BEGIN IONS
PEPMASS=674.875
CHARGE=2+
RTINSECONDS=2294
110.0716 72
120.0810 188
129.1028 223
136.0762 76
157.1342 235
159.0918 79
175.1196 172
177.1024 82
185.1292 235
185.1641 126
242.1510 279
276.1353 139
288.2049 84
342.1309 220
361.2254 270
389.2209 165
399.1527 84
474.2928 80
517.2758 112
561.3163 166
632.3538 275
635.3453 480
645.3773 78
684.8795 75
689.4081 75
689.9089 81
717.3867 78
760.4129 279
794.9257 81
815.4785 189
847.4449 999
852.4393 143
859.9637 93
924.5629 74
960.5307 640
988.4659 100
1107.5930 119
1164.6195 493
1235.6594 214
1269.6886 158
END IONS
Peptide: IAGFLSQASWIR
Probability: 0.99
Molecular formula: C63H97N17O16; Calculated mass: 1347.7299 Da; Cleavages seen: 10 of 11; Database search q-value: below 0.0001; Neutral mass: 1347.735 Da; Order not fixed by the main ion series: S9-W10
Fragment annotation: 175.1196 is y1, 288.2049 is y2, 561.3163 is y4, 632.3538 is y5, 760.4129 is y6, 847.4449 is y7, 960.5307 is y8, 1107.5930 is y9, 1164.6195 is y10, 1235.6594 is y11, 185.1292 is b2, 242.1510 is b3, 389.2209 is b4, 157.1342 is a2, 361.2254 is a4, 276.1353 is AGF internal, 120.0810 is imm F, 159.0918 is imm W

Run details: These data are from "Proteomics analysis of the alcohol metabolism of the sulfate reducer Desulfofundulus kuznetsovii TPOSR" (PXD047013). Organism of origin: Desulfofundulus sp. TPOSR. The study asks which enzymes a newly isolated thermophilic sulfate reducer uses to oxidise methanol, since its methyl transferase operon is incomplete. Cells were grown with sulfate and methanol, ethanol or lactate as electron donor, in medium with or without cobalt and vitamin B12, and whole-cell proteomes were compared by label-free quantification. The peptides result from digestion with trypsin. Spectra were recorded on Orbitrap Exploris 480 using HCD fragmentation.